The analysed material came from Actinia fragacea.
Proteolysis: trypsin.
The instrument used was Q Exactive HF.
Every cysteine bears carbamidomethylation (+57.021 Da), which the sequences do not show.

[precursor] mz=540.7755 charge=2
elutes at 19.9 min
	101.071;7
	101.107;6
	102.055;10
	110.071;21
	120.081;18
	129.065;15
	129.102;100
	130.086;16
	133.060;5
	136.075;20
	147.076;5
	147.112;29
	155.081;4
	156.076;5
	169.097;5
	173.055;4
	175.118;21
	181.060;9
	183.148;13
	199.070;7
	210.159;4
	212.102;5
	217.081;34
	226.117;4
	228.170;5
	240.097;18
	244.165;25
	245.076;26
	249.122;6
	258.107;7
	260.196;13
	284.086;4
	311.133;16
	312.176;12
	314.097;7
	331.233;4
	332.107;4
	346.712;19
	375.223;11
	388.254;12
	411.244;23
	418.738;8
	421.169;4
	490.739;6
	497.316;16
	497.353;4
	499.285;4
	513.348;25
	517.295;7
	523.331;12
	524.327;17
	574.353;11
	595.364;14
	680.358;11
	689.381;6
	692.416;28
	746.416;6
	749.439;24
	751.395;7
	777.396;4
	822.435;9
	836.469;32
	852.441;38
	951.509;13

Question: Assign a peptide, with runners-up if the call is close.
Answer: DESGPAIVHR [very strong, 99%]

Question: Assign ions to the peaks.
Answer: 175.12 is y1, 312.18 is y2, 411.24 is y3, 524.33 is y4, 595.36 is y5, 692.42 is y6, 346.71 is y6^2, 749.44 is y7, 375.22 is y7^2, 836.47 is y8, 418.74 is y8^2, 245.08 is b2, 332.11 is b3, 314.10 is b3-18, 217.08 is a2, 226.12 is GPA internal, 102.06 is immonium E, 110.07 is immonium H

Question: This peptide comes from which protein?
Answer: Actin, cytoplasmic 1-like (LOC116295044, A0A6P8I139, Actinia tenebrosa), residues 364 to 373; it is shared, with other genes numbering 2.

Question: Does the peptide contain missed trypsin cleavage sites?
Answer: Zero missed sites.